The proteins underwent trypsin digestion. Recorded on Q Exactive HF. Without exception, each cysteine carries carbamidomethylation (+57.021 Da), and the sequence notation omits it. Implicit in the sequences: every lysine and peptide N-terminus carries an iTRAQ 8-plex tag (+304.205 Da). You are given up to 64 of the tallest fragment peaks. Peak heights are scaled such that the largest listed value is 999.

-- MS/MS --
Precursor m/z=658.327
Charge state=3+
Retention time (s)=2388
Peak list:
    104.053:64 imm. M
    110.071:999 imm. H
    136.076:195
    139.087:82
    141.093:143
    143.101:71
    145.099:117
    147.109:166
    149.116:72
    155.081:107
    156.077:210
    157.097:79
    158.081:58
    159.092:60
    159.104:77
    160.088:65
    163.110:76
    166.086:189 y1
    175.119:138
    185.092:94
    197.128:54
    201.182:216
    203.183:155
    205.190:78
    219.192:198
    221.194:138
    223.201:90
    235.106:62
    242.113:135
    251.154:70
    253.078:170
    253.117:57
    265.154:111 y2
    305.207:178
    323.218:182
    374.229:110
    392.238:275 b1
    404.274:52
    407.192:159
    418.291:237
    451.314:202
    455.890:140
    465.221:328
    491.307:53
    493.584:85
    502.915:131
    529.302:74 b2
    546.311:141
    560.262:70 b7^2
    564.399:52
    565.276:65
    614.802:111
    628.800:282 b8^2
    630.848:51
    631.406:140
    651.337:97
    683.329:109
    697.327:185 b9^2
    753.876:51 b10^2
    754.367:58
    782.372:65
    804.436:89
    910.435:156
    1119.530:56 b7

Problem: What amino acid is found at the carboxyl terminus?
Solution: That is phenylalanine (F).

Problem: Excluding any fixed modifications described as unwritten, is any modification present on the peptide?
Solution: No, nothing to report.

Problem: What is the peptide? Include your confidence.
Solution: SHFGQEEHHIMAVF
Estimated confidence: secure
Competing matches: none

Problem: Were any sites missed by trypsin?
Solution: Missed cleavages: none.

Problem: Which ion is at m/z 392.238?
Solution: m/z 392.238 is due to b1, that is, the first residue (S), charge 1+.

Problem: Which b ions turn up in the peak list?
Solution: b1, b2, b7, b8, b9 and b10.